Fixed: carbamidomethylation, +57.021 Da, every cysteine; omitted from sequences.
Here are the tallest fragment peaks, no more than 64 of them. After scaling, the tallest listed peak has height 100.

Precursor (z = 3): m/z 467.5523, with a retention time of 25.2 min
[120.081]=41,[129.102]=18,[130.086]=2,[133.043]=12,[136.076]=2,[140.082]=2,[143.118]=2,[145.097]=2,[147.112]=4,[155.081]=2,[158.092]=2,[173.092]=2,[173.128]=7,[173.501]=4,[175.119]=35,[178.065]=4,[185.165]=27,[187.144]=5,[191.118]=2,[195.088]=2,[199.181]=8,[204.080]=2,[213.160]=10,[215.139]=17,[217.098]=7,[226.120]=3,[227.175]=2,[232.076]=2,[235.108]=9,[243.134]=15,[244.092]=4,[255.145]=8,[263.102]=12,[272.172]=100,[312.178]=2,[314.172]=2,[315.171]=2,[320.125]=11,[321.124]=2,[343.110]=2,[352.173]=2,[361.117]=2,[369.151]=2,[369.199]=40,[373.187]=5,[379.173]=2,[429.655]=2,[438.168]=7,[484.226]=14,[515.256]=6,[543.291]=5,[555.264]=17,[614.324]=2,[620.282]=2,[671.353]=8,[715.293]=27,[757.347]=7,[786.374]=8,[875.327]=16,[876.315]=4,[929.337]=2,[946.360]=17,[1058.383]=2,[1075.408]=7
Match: VLLEACCADGHR
Probability: 0.99
Close rivals: none found
Molecular formula: C56H93N19O19S2; Precursor error: +1.0 ppm; Bonds covered: 10 of 11; Order taken from the database: V1-L2
Ions assigned:
[120.081]=41 ?,[129.102]=18 ?,[130.086]=2 ?,[133.043]=12 imm(C(cam)),[136.076]=2 ?,[140.082]=2 ?,[143.118]=2 ?,[145.097]=2 ?,[147.112]=4 ?,[155.081]=2 ?,[158.092]=2 y1-NH3,[173.092]=2 ?,[173.128]=7 ?,[173.501]=4 ?,[175.119]=35 y1,[178.065]=4 ?,[185.165]=27 a2,[187.144]=5 ?,[191.118]=2 ?,[195.088]=2 ?,[199.181]=8 ?,[204.080]=2 ?,[213.160]=10 b2,[215.139]=17 ?,[217.098]=7 ?,[226.120]=3 ?,[227.175]=2 ?,[232.076]=2 ?,[235.108]=9 ?,[243.134]=15 ?,[244.092]=4 internal-ADG,[255.145]=8 ?,[263.102]=12 ?,[272.172]=100 ?,[312.178]=2 y2,[314.172]=2 internal-LEA,[315.171]=2 ?,[320.125]=11 ?,[321.124]=2 ?,[343.110]=2 internal-EAC-H2O,[352.173]=2 y3-NH3,[361.117]=2 internal-EAC,[369.151]=2 ?,[369.199]=40 y3,[373.187]=5 ?,[379.173]=2 ?,[429.655]=2 y7-NH3++,[438.168]=7 y7++,[484.226]=14 y4,[515.256]=6 ?,[543.291]=5 ?,[555.264]=17 y5,[614.324]=2 ?,[620.282]=2 ?,[671.353]=8 ?,[715.293]=27 y6,[757.347]=7 ?,[786.374]=8 ?,[875.327]=16 y7,[876.315]=4 ?,[929.337]=2 y8-NH3,[946.360]=17 y8,[1058.383]=2 y9-NH3,[1075.408]=7 y9

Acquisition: This sample is of Homo sapiens origin. Experimental condition: strain: HCA2-hTert; material: primary fibroblasts; genotype: ATG5 knockout; treatment: heavy SILAC labeling (13C6 Arg, 13C6 Lys); time: 0 days of labeling; medium: SILAC MEM with 15% dialyzed FBS; setting: confluent quiescent culture. Peptide fragmentation: HCD.